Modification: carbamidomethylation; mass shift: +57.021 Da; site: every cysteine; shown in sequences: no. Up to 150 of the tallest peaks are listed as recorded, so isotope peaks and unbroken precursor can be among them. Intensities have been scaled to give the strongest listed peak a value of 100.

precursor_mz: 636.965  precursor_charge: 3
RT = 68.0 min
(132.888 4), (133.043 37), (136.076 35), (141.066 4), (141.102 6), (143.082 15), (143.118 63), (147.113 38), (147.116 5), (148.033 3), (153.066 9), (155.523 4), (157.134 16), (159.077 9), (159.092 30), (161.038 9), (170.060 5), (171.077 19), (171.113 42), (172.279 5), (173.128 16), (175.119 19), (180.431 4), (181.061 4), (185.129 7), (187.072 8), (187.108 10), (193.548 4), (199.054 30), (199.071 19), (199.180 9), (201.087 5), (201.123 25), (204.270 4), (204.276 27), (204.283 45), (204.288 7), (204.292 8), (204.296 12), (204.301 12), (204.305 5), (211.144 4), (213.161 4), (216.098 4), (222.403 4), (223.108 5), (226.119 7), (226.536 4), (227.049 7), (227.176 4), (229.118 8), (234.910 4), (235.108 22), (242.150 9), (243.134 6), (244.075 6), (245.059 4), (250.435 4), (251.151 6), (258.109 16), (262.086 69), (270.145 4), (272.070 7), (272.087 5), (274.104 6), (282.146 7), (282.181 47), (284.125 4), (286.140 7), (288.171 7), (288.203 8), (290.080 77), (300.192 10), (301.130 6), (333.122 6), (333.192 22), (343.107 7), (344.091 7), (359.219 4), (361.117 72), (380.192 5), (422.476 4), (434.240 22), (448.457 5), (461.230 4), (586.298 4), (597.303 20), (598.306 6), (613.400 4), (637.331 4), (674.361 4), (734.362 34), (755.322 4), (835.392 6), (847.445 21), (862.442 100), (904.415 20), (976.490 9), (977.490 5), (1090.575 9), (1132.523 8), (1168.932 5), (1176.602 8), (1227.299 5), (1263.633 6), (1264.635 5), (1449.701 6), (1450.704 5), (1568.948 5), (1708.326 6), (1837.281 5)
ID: CEAVADSSLELHYTWK
Probability: 0.99
PTMs: only the fixed ones
Monoisotopic mass: 1907.8724 Da
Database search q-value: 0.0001
Observed mass: 1907.873 Da
Labelled peaks: 133.043 -> a1, 136.076 -> imm(Y), 147.113 -> y1, 159.092 -> imm(W), 242.150 -> internal AVA, 262.086 -> a2, 272.070 -> b2-H2O, 274.104 -> internal ADS, 286.140 -> internal VAD, 290.080 -> b2, 333.122 -> a3, 333.192 -> y2, 343.107 -> b3-H2O, 361.117 -> b3, 380.192 -> internal ELH, 434.240 -> y3, 597.303 -> y4, 598.306 -> y4 M+1, 734.362 -> y5, 847.445 -> y6, 976.490 -> y7, 977.490 -> y7 M+1, 1176.602 -> y9, 1263.633 -> y10, 1264.635 -> y10 M+1, 1449.701 -> y12, 1450.704 -> y12 M+1

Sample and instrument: Peptides were generated by digestion with trypsin. The mass spectrometer was Q Exactive.